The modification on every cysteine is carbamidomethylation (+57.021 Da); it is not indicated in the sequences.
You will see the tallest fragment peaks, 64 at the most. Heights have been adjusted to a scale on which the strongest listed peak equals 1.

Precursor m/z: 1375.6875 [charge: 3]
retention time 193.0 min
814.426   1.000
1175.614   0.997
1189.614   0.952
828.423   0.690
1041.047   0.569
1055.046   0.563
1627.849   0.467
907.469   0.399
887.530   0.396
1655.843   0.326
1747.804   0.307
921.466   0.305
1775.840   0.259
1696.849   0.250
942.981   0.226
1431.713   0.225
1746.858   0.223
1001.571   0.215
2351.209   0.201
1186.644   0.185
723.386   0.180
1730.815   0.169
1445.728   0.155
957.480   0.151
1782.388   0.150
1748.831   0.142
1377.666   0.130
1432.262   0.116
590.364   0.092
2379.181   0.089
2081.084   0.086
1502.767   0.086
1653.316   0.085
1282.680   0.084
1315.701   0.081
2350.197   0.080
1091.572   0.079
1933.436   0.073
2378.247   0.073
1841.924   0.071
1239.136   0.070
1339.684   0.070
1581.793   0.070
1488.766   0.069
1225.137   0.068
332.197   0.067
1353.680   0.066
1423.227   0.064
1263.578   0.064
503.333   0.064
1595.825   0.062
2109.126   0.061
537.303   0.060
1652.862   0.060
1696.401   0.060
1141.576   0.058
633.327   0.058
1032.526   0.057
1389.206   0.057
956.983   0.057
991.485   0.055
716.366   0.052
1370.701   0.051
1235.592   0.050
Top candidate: unassigned

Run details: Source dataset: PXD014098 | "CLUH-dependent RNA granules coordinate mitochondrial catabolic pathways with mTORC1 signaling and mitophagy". In terms of species, the sample is from Mus musculus. The sample: material: primary hepatocytes; genotype: liver-specific Cluh knockout. The proteins underwent trypsin digestion. Instrument used: Q Exactive. Fragmentation used: HCD.